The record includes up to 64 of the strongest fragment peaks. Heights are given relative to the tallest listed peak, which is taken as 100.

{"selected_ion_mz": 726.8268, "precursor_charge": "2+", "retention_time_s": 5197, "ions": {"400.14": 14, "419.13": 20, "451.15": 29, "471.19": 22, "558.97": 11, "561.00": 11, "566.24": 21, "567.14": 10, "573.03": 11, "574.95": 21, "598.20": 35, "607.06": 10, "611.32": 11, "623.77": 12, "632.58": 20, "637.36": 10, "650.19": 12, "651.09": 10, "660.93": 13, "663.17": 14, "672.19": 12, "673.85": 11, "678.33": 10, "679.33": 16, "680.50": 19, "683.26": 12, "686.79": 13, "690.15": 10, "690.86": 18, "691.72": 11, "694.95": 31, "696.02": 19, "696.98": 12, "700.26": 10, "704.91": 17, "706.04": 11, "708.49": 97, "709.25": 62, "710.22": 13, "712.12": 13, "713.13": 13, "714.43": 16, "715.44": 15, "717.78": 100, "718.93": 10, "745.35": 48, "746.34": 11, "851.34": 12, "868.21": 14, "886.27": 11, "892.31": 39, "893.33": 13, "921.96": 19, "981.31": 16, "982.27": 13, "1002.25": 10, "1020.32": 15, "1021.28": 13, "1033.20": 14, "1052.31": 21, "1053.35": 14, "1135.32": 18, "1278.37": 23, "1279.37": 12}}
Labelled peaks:
  451.15 y3 +YLR
  598.20 y4 +M[Oxidation]
  745.35 y5 +F
  892.31 y6 +F
  1020.32 y7 +Q
  1135.32 y8 +D
  683.26 y10 2+ +TE
  561.00 b5
  1002.25 b8 +FFM[Oxidation]
  1278.37 b10 +YL
  690.15 b6-H2O
  717.78 precursor-H2O 2+
  746.34 y5 isotope
  893.33 y6 isotope
  1279.37 b10 isotope
Proposed sequence: STEDQFFM[Oxidation]YLR
Probability: 99%
Mods: oxidation on M8; Chemical formula: C65H93N15O21S; Matched intensity: 31%; Backbone bonds with an ion: 8 of 10; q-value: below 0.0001; Residues the ladder does not order: T2-E3, Y9-L10

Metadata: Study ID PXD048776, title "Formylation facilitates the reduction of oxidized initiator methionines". organism=Escherichia coli. The study asks how formylation or acetylation of initiator methionines affects their oxidation and their enzymatic reduction by methionine sulfoxide reductases. These two runs appear to be in vitro assays of a formylated MobB N-terminal substrate reduced by MsrA or by MsrB. Conditions of this sample: method: C18 nanoLC, Orbitrap Fusion Lumos, positive mode, DDA CID. The peptides result from digestion with trypsin. MS/MS fragmentation: CID. MS2 resolution: low (0.5 m/z tolerance).